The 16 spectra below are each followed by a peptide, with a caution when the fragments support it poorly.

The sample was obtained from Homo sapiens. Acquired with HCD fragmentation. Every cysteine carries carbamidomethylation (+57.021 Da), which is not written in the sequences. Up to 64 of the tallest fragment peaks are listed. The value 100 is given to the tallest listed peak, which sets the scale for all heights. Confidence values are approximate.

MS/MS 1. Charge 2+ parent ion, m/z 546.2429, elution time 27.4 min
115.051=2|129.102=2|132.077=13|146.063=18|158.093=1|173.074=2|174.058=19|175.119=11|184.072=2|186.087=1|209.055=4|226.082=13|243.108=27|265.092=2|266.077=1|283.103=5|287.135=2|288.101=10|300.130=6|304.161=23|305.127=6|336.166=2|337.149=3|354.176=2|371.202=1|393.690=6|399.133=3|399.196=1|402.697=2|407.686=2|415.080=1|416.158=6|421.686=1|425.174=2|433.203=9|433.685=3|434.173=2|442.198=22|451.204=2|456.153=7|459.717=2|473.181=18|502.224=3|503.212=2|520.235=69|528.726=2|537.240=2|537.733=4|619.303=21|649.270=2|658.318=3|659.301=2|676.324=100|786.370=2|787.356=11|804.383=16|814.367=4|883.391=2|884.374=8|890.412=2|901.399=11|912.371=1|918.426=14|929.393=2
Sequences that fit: {"[Acetyl]-MNQGVSEER": "firm, 99%"}
PTMs: acetylation on the N-terminus
Monoisotopic mass: 1090.4713 Da
Explained intensity: 79%
Bond coverage: 8 of 8
Source protein: Kinetochore-associated protein DSN1 homolog (DSN1, Q9H410)
Interpreted peaks:
175.119 → y1+
304.161 → y2+
433.203 → y3+
520.235 → y4+
619.303 → y5+
676.324 → y6+
804.383 → y7+
402.697 → y7++
918.426 → y8+
459.717 → y8++
174.058 → b1+
288.101 → b2+
416.158 → b3+
473.181 → b4+
158.093 → y1-NH3+
287.135 → y2-NH3+
502.224 → y4-H2O+
503.212 → y4-NH3+
658.318 → y6-H2O+
659.301 → y6-NH3+
786.370 → y7-H2O+
787.356 → y7-NH3+
393.690 → y7-H2O++
901.399 → y8-NH3+
451.204 → y8-NH3++
399.133 → b3-NH3+
456.153 → b4-NH3+
146.063 → a1+
537.240 → parent-H2O++
537.733 → parent-NH3++
186.087 → int. QG
243.108 → int. NQ
300.130 → int. NQG
399.196 → int. NQGV

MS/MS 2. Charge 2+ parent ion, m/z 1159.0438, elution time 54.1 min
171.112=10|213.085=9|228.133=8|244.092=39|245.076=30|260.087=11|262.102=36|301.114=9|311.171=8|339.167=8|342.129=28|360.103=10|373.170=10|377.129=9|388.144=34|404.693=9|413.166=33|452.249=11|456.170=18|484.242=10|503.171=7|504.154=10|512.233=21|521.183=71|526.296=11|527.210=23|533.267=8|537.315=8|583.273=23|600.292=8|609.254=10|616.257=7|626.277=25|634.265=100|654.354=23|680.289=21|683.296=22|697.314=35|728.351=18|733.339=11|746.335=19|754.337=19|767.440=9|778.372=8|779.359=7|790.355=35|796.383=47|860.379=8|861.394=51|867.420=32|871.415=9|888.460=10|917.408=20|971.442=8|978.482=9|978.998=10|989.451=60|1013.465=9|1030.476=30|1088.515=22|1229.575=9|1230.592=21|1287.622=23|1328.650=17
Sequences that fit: {"GINPDEAVAYGAAVQAGVLSGDQD": "firm, 99%"}
PTMs: none
Monoisotopic mass: 2316.0870 Da
Explained intensity: 78%
Bond coverage: 16 of 23
Source protein: Endoplasmic reticulum chaperone BiP (HSPA5, P11021)
Interpreted peaks:
262.102 → y2+
377.129 → y3+
521.183 → y5+
634.265 → y6+
733.339 → y7+
790.355 → y8+
861.394 → y9+
989.451 → y10+
1088.515 → y11+
1230.592 → y13+
1287.622 → y14+
171.112 → b2+
626.277 → b6+
697.314 → b7+
796.383 → b8+
867.420 → b9+
1030.476 → b10+
1229.575 → b13+
1328.650 → b14+
244.092 → y2-H2O+
245.076 → y2-NH3+
360.103 → y3-NH3+
503.171 → y5-H2O+
504.154 → y5-NH3+
616.257 → y6-H2O+
971.442 → y10-H2O+
609.254 → b6-NH3+
680.289 → b7-NH3+
778.372 → b8-H2O+
779.359 → b8-NH3+
1013.465 → b10-NH3+
213.085 → int. PD
228.133 → int. IN
260.087 → int. SGD
301.114 → int. GDQ
342.129 → int. PDE
373.170 → int. LSGD
388.144 → int. SGDQ
413.166 → int. PDEA
456.170 → int. NPDE
512.233 → int. PDEAV
583.273 → int. PDEAVA

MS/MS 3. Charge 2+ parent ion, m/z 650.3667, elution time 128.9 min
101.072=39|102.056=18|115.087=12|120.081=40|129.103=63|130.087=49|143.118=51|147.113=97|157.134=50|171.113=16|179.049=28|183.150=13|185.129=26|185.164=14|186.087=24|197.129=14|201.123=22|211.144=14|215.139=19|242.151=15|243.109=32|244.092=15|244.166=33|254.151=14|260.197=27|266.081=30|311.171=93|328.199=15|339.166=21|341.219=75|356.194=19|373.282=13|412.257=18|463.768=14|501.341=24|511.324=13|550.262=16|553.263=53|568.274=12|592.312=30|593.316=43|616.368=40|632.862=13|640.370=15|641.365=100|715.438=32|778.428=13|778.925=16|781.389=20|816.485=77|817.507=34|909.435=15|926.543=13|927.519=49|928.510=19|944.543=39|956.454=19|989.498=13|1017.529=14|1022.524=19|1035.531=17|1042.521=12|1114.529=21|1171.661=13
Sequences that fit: {"QGGIQTVDQLIK": "firm, 99%"}
PTMs: none
Monoisotopic mass: 1298.7194 Da
Explained intensity: 52%
Bond coverage: 11 of 11
Source protein: Programmed cell death 6-interacting protein (PDCD6IP, Q8WUM4)
Interpreted peaks:
147.113 → y1+
260.197 → y2+
373.282 → y3+
501.341 → y4+
616.368 → y5+
715.438 → y6+
816.485 → y7+
944.543 → y8+
1171.661 → y11+
186.087 → b2+
243.109 → b3+
356.194 → b4+
129.103 → y1-H2O+
130.087 → y1-NH3+
927.519 → y8-NH3+
463.768 → y8-H2O++
339.166 → b4-NH3+
568.274 → b6-NH3+
781.389 → b8-H2O+
1022.524 → b10-H2O+
101.072 → a1+
328.199 → a4+
641.365 → parent-H2O++
143.118 → int. GI-CO
171.113 → int. GI
201.123 → int. TV
242.151 → int. IQ
244.092 → int. DQ

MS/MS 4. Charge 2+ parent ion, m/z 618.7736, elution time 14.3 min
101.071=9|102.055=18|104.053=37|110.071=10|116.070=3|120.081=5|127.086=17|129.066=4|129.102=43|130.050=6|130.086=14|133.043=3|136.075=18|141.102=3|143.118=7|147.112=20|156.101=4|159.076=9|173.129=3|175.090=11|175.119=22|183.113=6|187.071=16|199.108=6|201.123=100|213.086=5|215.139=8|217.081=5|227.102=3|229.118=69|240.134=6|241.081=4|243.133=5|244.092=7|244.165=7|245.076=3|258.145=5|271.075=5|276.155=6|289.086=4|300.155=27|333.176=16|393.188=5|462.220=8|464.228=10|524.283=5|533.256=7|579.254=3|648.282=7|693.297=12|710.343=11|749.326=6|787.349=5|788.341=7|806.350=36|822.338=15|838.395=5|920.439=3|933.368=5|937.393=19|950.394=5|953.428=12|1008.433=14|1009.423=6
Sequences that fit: {"DLAMGTDAEGEK": "firm, 99%"}
PTMs: none
Monoisotopic mass: 1235.5340 Da
Explained intensity: 63%
Bond coverage: 10 of 11
Source protein: Syntaxin-binding protein 1 (STXBP1, P61764)
Interpreted peaks:
147.112 → y1+
276.155 → y2+
333.176 → y3+
462.220 → y4+
533.256 → y5+
648.282 → y6+
749.326 → y7+
806.350 → y8+
937.393 → y9+
1008.433 → y10+
229.118 → b2+
300.155 → b3+
129.102 → y1-H2O+
130.086 → y1-NH3+
258.145 → y2-H2O+
788.341 → y8-H2O+
201.123 → a2+
159.076 → int. GT
187.071 → int. DA
217.081 → int. TD
102.055 → imm E
104.053 → imm M

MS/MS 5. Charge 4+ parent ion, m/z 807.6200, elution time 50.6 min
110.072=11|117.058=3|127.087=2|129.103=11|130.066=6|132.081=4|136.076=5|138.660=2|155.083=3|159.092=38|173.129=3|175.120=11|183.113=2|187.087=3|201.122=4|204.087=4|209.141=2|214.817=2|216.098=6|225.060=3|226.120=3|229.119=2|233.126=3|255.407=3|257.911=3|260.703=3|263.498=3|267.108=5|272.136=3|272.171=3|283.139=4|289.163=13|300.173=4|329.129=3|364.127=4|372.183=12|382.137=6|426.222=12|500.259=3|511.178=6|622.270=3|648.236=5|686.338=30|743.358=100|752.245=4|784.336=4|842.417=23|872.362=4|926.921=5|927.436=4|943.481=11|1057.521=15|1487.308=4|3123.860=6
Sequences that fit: {"DEHEHTYQDKEEVVLWMNTVGPYHNR as its M+1 isotope": "fair, 70%", "DEHEHTYQ[Deamidated]DKEEVVLWMNTVGPYHNR": "speculative, 15%", "DEHEHTYQDKEEVVLWMN[Deamidated]TVGPYHNR": "speculative, 5%"}
Source protein: Transmembrane 9 superfamily member 3 (TM9SF3, Q9HD45)
Interpreted peaks under the best match:
175.120 → y1+
289.163 → y2+
426.222 → y3+
686.338 → y5+
743.358 → y6+
372.183 → y6++
943.481 → y8+
1057.521 → y9+
382.137 → b3+
511.178 → b4+
648.236 → b5+
926.921 → b15++
272.136 → y2-NH3+
364.127 → b3-H2O+
127.087 → int. GP-CO
155.083 → int. GP
173.129 → int. TV-CO
183.113 → int. TV-H2O
201.122 → int. TV
216.098 → int. NT
229.119 → int. EV
267.108 → int. EH
300.173 → int. LW
110.072 → imm H
136.076 → imm Y
159.092 → imm W

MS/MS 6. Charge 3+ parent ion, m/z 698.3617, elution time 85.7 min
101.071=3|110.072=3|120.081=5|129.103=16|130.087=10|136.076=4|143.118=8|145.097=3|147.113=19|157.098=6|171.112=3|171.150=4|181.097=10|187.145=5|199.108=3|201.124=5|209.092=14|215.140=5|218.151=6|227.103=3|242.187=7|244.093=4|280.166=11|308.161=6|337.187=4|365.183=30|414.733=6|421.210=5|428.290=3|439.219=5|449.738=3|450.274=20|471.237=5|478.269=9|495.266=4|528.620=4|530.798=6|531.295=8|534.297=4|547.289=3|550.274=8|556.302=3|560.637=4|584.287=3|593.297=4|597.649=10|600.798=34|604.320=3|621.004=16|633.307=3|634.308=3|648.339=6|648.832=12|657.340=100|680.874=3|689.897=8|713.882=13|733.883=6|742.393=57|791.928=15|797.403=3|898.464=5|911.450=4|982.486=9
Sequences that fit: {"[Acetyl]-NKEPVGILTSNHRNSWAK": "good, 90%"}
PTMs: acetylation on the N-terminus
Monoisotopic mass: 2092.0814 Da
Explained intensity: 61%
Bond coverage: 10 of 17
Source protein: Carnitine O-acetyltransferase (CRAT, P43155)
Interpreted peaks:
147.113 → y1+
218.151 → y2+
898.464 → y7+
449.738 → y7++
550.274 → y9++
600.798 → y10++
657.340 → y11++
713.882 → y12++
742.393 → y13++
791.928 → y14++
560.637 → y15+++
129.103 → y1-H2O+
130.087 → y1-NH3+
201.124 → y2-NH3+
648.339 → y11-H2O++
648.832 → y11-NH3++
733.883 → y13-NH3++
593.297 → b5-NH3+
143.118 → int. GI-CO
157.098 → int. VG
171.112 → int. GI
187.145 → int. LT-CO
199.108 → int. EP-CO
209.092 → int. EP-H2O
215.140 → int. LT
227.103 → int. EP
110.072 → imm H

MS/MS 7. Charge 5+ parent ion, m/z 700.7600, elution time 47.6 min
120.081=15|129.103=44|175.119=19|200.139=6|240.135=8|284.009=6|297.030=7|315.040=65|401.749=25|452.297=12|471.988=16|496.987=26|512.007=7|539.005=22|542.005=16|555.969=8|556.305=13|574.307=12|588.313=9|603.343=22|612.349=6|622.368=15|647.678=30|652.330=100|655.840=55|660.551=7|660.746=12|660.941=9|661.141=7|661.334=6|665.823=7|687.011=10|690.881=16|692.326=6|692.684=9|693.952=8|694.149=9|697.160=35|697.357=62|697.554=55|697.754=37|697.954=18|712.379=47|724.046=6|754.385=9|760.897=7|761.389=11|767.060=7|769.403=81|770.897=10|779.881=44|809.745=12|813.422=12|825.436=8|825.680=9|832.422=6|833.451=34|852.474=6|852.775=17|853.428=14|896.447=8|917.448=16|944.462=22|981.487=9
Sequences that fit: {"AENRLQTMKEELDFQKNIYSEELRETKR as its M+1 isotope": "good, 90%"}
PTMs: none
Monoisotopic mass: 3497.7573 Da
Explained intensity: 52%
Bond coverage: 13 of 27
Source protein: Prelamin-A/C (LMNA, P02545)
Interpreted peaks:
175.119 → y1+
401.749 → y6++
574.307 → y9++
655.840 → y10++
769.403 → y12++
833.451 → y13++
555.969 → y13+++
647.678 → y15+++
809.745 → y19+++
712.379 → b6+
813.422 → b7+
944.462 → b8+
665.823 → b11++
779.881 → b13++
917.448 → b15++
981.487 → b16++
692.684 → b17+++
697.160 → parent-NH3^5
120.081 → imm F
556.305 → y13+++ isotope
697.357 → parent-NH3^5 isotope
697.554 → parent-NH3^5 2nd isotope
697.754 → parent-NH3^5 3rd isotope

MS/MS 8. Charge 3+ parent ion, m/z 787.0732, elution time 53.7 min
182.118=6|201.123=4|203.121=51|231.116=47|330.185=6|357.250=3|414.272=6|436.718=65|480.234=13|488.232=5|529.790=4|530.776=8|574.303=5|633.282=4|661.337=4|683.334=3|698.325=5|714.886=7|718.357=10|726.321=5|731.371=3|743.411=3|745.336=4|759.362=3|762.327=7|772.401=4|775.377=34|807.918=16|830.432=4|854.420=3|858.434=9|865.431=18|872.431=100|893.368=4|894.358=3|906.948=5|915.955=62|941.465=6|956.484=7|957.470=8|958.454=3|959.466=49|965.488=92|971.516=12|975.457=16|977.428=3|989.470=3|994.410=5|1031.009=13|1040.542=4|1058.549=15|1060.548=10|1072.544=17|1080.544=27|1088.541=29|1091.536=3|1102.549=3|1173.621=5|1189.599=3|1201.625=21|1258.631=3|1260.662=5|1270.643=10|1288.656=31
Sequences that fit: {"[Carbamyl]-RVMVTDADRSILSPGGSCGPIK": "good, 90%"}
PTMs: carbamylation on the N-terminus
Monoisotopic mass: 2358.1784 Da
Explained intensity: 71%
Bond coverage: 17 of 21
Source protein: General transcription factor II-I (GTF2I, P78347)
Interpreted peaks:
357.250 → y3+
414.272 → y4+
574.303 → y5+
661.337 → y6+
718.357 → y7+
775.377 → y8+
872.431 → y9+
436.718 → y9++
959.466 → y10+
480.234 → y10++
1072.544 → y11+
714.886 → y14++
772.401 → y15++
807.918 → y16++
865.431 → y17++
915.955 → y18++
965.488 → y19++
1031.009 → y20++
1080.544 → y21++
854.420 → y9-H2O+
906.948 → y18-H2O++
956.484 → y19-H2O++
201.123 → int. VT
203.121 → int. VM-CO
231.116 → int. VM
330.185 → int. VMV

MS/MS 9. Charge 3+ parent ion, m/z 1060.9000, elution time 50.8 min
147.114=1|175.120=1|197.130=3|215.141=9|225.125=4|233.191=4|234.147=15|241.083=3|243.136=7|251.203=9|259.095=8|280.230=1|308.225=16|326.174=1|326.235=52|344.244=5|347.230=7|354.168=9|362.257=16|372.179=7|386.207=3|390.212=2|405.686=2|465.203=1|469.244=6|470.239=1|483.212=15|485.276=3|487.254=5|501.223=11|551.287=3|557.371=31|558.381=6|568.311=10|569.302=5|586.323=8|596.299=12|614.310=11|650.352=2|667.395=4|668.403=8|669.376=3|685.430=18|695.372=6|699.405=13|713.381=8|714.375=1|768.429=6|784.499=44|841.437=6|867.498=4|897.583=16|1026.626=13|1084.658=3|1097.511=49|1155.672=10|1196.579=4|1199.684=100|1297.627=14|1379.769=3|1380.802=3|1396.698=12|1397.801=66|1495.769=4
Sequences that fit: {"[Acetyl]-SHQDADIEDFKAKKKELEEIVQPIISK": "good, 90%"}
PTMs: acetylation on the N-terminus
Monoisotopic mass: 3179.6714 Da
Explained intensity: 37%
Bond coverage: 10 of 26
Source protein: Endoplasmic reticulum chaperone BiP (HSPA5, P11021)
Interpreted peaks:
147.114 → y1+
234.147 → y2+
347.230 → y3+
557.371 → y5+
685.430 → y6+
784.499 → y7+
897.583 → y8+
1026.626 → y9+
1155.672 → y10+
1397.801 → y12+
699.405 → y12++
668.403 → y6-NH3+
354.168 → int. ELE-H2O
372.179 → int. ELE
501.223 → int. ELEE

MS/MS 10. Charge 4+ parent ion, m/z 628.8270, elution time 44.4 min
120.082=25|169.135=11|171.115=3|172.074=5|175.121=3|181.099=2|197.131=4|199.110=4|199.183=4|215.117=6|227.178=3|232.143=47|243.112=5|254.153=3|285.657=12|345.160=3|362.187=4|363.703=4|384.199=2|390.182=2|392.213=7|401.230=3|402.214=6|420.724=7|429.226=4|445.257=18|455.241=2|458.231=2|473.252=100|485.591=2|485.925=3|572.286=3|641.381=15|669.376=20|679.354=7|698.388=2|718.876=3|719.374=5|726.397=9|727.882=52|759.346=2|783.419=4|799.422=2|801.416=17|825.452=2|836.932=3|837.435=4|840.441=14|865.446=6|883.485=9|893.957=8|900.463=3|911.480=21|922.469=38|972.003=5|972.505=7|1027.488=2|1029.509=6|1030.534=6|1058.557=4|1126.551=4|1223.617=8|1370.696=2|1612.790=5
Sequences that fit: {"RGSTAPVGGGAFPTIVEREPWDGR": "firm, 99%"}
PTMs: none
Monoisotopic mass: 2511.2619 Da
Explained intensity: 90%
Bond coverage: 15 of 23
Source protein: Protein disulfide-isomerase A6 (PDIA6, Q15084)
Interpreted peaks:
175.121 → y1+
232.143 → y2+
759.346 → y6+
458.231 → y7++
572.286 → y9++
679.354 → y11++
727.882 → y12++
485.591 → y12+++
801.416 → y13++
836.932 → y14++
865.446 → y15++
893.957 → y16++
922.469 → y17++
972.003 → y18++
402.214 → b4+
473.252 → b5+
285.657 → b6++
669.376 → b7+
726.397 → b8+
363.703 → b8++
783.419 → b9+
392.213 → b9++
840.441 → b10+
420.724 → b10++
911.480 → b11+
1058.557 → b12+
799.422 → b17++
215.117 → y2-NH3+
1126.551 → y9-NH3+
718.876 → y12-H2O++
719.374 → y12-NH3++
384.199 → b4-H2O+
455.241 → b5-H2O+
445.257 → a5+
641.381 → a7+
883.485 → a11+
169.135 → int. PV-CO
171.115 → int. PT-CO
172.074 → int. GGG
181.099 → int. PT-H2O
197.131 → int. PV
199.110 → int. PT
243.112 → int. GGGA
254.153 → int. PVG
120.082 → imm F
485.925 → y12+++ isotope
837.435 → y14++ isotope
972.505 → y18++ isotope

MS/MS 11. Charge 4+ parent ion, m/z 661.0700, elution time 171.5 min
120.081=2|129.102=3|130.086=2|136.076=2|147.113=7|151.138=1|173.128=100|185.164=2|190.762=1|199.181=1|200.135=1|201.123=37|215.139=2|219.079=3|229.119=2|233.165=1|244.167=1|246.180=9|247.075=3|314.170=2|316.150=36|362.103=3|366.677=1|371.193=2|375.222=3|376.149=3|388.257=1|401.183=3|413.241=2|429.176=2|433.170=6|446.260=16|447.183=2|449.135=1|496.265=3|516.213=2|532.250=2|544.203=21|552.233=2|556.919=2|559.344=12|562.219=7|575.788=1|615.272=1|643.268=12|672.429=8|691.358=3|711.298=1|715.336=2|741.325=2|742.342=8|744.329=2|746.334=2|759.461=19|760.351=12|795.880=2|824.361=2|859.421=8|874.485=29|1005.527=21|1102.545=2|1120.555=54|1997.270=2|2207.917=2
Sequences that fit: {"DTSVVLSM[Oxidation]DNSRSLDMDSIIAEVK": "good, 90%"}
PTMs: oxidation on M8
Monoisotopic mass: 2640.2622 Da
Explained intensity: 45%
Bond coverage: 10 of 23
Source protein: Keratin, type II cytoskeletal 8 (KRT8, P05787)
Interpreted peaks:
147.113 → y1+
246.180 → y2+
375.222 → y3+
446.260 → y4+
559.344 → y5+
672.429 → y6+
759.461 → y7+
874.485 → y8+
1005.527 → y9+
1120.555 → y10+
129.102 → y1-H2O+
130.086 → y1-NH3+
1102.545 → y10-H2O+
314.170 → int. IAE
316.150 → int. SLD
362.103 → int. DMD
413.241 → int. IAEV
449.135 → int. DMDS

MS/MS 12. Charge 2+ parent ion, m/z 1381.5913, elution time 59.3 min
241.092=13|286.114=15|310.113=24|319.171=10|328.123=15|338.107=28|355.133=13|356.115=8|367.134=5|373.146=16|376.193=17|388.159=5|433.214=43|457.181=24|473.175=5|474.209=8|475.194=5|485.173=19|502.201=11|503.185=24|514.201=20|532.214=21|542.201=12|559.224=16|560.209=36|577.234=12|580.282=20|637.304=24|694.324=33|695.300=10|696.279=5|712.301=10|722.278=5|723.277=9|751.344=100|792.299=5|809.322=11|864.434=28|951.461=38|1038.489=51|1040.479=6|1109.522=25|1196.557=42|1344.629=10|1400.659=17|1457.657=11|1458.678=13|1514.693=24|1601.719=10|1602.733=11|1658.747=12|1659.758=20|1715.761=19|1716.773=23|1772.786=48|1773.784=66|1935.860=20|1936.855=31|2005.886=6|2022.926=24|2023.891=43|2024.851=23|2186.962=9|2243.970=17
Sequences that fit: {"GGGGSFGYSYGGGSGGGFSASSLGGGFGGGSRG": "fair, 75%", "GGGGSGFYSYGGGSGGGFSASSLGGGFGGGSRG": "speculative, 5%"}
The peaks leave doubt about the order of one residue pair.
Interpreted peaks under the best match:
319.171 → y3+
376.193 → y4+
433.214 → y5+
637.304 → y7+
694.324 → y8+
751.344 → y9+
1400.659 → y16+
1457.657 → y17+
1514.693 → y18+
1658.747 → y20+
1715.761 → y21+
1772.786 → y22+
502.201 → b7-H2O+
1659.758 → y20+ isotope
1716.773 → y21+ isotope
1773.784 → y22+ isotope

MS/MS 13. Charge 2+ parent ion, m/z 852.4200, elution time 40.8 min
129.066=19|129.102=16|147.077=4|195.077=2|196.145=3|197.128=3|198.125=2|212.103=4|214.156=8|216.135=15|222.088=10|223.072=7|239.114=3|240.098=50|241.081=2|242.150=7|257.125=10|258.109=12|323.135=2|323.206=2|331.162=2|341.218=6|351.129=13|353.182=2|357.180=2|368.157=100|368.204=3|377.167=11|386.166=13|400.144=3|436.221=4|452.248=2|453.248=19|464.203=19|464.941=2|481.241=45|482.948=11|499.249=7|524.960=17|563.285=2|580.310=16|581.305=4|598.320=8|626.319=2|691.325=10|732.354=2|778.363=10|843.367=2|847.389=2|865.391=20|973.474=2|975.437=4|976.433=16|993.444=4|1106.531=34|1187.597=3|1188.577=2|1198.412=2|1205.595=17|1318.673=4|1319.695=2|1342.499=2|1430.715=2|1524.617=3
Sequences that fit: {"EQQIVIQSSGGLSKDD": "good, 90%"}
PTMs: none
Monoisotopic mass: 1702.8374 Da
Explained intensity: 72%
Bond coverage: 10 of 15
Source protein: Stress-70 protein, mitochondrial (HSPA9, P38646)
Interpreted peaks:
377.167 → y3+
464.203 → y4+
691.325 → y7+
778.363 → y8+
865.391 → y9+
993.444 → y10+
1106.531 → y11+
1205.595 → y12+
1318.673 → y13+
258.109 → b2+
386.166 → b3+
499.249 → b4+
598.320 → b5+
847.389 → y9-H2O+
975.437 → y10-H2O+
976.433 → y10-NH3+
1187.597 → y12-H2O+
1188.577 → y12-NH3+
240.098 → b2-H2O+
241.081 → b2-NH3+
368.157 → b3-H2O+
481.241 → b4-H2O+
580.310 → b5-H2O+
198.125 → int. SK-H2O
214.156 → int. QI-CO
216.135 → int. SK
242.150 → int. QI
257.125 → int. QQ
331.162 → int. SKD
341.218 → int. QIV

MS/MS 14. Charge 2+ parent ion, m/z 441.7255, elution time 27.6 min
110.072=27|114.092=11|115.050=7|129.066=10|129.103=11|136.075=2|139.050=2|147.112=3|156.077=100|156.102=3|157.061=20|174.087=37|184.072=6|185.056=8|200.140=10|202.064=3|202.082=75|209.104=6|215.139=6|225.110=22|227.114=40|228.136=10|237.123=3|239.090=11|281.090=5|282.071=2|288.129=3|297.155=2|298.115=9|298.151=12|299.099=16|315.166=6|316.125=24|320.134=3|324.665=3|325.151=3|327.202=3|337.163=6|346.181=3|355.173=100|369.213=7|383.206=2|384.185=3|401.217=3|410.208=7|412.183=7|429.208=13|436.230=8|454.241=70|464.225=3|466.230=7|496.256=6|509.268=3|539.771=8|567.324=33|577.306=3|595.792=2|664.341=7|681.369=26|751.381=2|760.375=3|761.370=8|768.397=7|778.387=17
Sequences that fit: {"NSNLVGAAH": "firm, 99%"}
PTMs: none
Monoisotopic mass: 881.4355 Da
Explained intensity: 76%
Bond coverage: 8 of 8
Source protein: Prelamin-A/C (LMNA, P02545)
Interpreted peaks:
156.077 → y1+
227.114 → y2+
298.151 → y3+
355.173 → y4+
454.241 → y5+
567.324 → y6+
681.369 → y7+
768.397 → y8+
202.082 → b2+
316.125 → b3+
429.208 → b4+
209.104 → y2-H2O+
337.163 → y4-H2O+
664.341 → y7-NH3+
751.381 → y8-NH3+
184.072 → b2-H2O+
185.056 → b2-NH3+
298.115 → b3-H2O+
299.099 → b3-NH3+
412.183 → b4-NH3+
174.087 → a2+
288.129 → a3+
401.217 → a4+
129.066 → int. GA
200.140 → int. NL-CO
228.136 → int. NL
297.155 → int. SNL-H2O
315.166 → int. SNL
327.202 → int. NLV
110.072 → imm H

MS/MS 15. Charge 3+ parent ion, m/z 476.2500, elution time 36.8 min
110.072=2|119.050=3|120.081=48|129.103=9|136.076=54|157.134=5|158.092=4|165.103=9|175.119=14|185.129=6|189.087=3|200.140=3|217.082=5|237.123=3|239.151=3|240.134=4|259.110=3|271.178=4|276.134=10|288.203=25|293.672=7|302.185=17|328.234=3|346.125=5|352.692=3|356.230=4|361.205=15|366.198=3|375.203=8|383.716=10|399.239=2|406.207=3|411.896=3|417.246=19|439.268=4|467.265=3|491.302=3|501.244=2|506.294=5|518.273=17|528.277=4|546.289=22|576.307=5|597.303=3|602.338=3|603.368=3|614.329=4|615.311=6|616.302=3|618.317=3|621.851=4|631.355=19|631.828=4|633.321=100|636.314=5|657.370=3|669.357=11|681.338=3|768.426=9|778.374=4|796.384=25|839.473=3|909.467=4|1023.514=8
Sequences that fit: {"FQKNIYSEELR": "firm, 99%"}
PTMs: none
Monoisotopic mass: 1425.7252 Da
Explained intensity: 70%
Bond coverage: 9 of 10
Source protein: Prelamin-A/C (LMNA, P02545)
Interpreted peaks:
175.119 → y1+
288.203 → y2+
417.246 → y3+
546.289 → y4+
633.321 → y5+
796.384 → y6+
909.467 → y7+
1023.514 → y8+
576.307 → y9++
276.134 → b2+
518.273 → b4+
631.355 → b5+
158.092 → y1-NH3+
271.178 → y2-NH3+
399.239 → y3-H2O+
528.277 → y4-H2O+
615.311 → y5-H2O+
778.374 → y6-H2O+
631.828 → y10-NH3++
259.110 → b2-NH3+
501.244 → b4-NH3+
614.329 → b5-NH3+
189.087 → int. SE-CO
217.082 → int. SE
346.125 → int. SEE
356.230 → int. KNI
120.081 → imm F
136.076 → imm Y

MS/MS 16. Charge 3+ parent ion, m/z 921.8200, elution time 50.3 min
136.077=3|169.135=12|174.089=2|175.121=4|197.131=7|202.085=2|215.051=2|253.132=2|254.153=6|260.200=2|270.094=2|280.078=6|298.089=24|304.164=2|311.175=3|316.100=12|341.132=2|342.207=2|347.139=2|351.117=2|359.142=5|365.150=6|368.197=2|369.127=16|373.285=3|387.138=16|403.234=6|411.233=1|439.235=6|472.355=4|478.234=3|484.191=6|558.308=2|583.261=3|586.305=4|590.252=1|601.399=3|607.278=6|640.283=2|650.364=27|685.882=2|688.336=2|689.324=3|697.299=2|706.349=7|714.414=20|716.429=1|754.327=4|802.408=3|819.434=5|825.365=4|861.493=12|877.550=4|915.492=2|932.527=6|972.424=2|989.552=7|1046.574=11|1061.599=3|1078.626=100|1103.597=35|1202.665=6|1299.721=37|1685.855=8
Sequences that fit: {"[Acetyl]-FLRELSFGRGSTAPVGGGAFPTIVER": "good, 90%"}
PTMs: acetylation on the N-terminus
Monoisotopic mass: 2762.4504 Da
Explained intensity: 35%
Bond coverage: 11 of 25
Source protein: Protein disulfide-isomerase A6 (PDIA6, Q15084)
Interpreted peaks:
175.121 → y1+
304.164 → y2+
403.234 → y3+
861.493 → y7+
932.527 → y8+
989.552 → y9+
1046.574 → y10+
1103.597 → y11+
1202.665 → y12+
1299.721 → y13+
650.364 → y13++
685.882 → y14++
254.153 → int. PVG
311.175 → int. PVGG
342.207 → int. IVE
368.197 → int. PVGGG
439.235 → int. PVGGGA